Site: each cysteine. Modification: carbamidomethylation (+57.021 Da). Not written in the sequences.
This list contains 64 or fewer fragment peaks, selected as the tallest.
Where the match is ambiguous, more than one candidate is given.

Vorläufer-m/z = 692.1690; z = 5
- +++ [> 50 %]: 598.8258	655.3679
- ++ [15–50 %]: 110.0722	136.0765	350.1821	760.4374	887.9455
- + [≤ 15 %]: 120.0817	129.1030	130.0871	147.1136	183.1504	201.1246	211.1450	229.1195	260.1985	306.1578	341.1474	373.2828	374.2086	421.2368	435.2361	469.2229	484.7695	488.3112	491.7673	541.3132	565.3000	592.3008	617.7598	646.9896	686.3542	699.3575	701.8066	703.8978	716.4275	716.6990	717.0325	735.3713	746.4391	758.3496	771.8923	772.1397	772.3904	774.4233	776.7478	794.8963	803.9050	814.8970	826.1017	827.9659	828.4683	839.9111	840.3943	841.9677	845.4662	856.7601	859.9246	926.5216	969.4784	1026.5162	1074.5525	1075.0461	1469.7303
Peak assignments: 110.0722 = imm(H), 120.0817 = imm(F), 129.1030 = y1-H2O+, 130.0871 = y1-NH3+, 136.0765 = imm(Y), 147.1136 = y1+, 183.1504 = internal-LP-CO, 201.1246 = internal-LD-CO, 211.1450 = internal-LP, 229.1195 = internal-LD, 260.1985 = y2+, 306.1578 = internal-PAH, 341.1474 = internal-PQD, 350.1821 = b6++, 373.2828 = y3+, 374.2086 = internal-PLY, 435.2361 = b8++, 469.2229 = internal-YPAH, 484.7695 = b9++, 488.3112 = y4+, 491.7673 = y8++, 541.3132 = b10++, 565.3000 = y9++, 592.3008 = y15+++, 598.8258 = b11++, 655.3679 = b12++, 699.3575 = b6+, 703.8978 = b13++, 716.4275 = y6+, 716.6990 = y18+++, 717.0325 = y18+++ isotope, 735.3713 = y12++, 760.4374 = b14++, 776.7478 = b21+++, 794.8963 = y13-H2O++, 803.9050 = y13++, 841.9677 = b15++, 845.4662 = y7+, 887.9455 = y15++, 969.4784 = y16++, 1074.5525 = y18++, 1075.0461 = y18++ isotope, 1469.7303 = y12+
Peptide call: ARRAEDGIVLDLPLYPAHPQDFHEVEDLIK, probability 0.99
Modified residues: none
Chemical formula: C156H242N42O47
Calculated monoisotopic mass: 3455.7838 Da
Backbone bonds with an ion: 19 of 29
Order not fixed by the main ion series: A1-D6, G7-I8, P16-A17, P19-D21, V25-E26

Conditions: Source species: Homo sapiens. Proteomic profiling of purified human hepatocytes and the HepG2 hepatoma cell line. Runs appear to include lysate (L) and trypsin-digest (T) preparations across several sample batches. The peptides come from proteins digested with trypsin. These are HCD spectra.